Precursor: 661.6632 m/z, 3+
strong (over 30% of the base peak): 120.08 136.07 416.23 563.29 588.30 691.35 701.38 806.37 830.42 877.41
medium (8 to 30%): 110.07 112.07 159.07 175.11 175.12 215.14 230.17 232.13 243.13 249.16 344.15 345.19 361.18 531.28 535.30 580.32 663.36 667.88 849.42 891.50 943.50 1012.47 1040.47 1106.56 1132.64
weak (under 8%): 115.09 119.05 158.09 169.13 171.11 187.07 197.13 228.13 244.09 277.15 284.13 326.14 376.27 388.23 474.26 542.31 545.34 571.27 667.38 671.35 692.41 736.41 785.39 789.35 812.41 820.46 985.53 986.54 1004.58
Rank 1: (tmt)-DAFQN(deam)AYLELGGLGER 0.99
Modifications: a TMT 6/10/11-plex tag on the N-terminus and deamidation on N5
Chemical formula: C85[13C]4H136N21[15N]O29
Calculated monoisotopic mass: 1981.9948 Da
Explained intensity: 80%
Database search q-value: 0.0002
Taxon: Mus musculus
Residues the ladder does not order: G14-E15
Ions assigned: 120.08 F immonium, 136.07 Y immonium, 158.09 y1-NH3, 159.07 int N(deam)A-CO, 171.11 int LG, 175.12 y1, 187.07 int N(deam)A, 215.14 int LE-CO, 228.13 int LGG, 230.17 intact tag, 243.13 int LE, 244.09 int QN(deam), 249.16 int YL-CO, 277.15 int YL, 344.15 y3-NH3, 345.19 b1, 361.18 y3, 388.23 a2, 416.23 b2, 474.26 y4, 531.28 y5, 535.30 a3, 563.29 b3, 571.27 y6-NH3, 588.30 y6, 663.36 a4, 691.35 b4, 701.38 y7, 789.35 b5-NH3, 806.37 b5, 812.41 y8-H2O, 830.42 y8, 849.42 a6, 877.41 b6, 943.50 y9, 1012.47 a7, 1040.47 b7, 1106.56 y10

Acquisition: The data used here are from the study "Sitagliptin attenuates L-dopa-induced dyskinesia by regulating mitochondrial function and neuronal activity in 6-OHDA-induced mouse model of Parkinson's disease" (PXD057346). Sampled organism(s): Mus musculus. enzyme=trypsin. The spectra come from Orbitrap Exploris 240, and fragmentation was by HCD.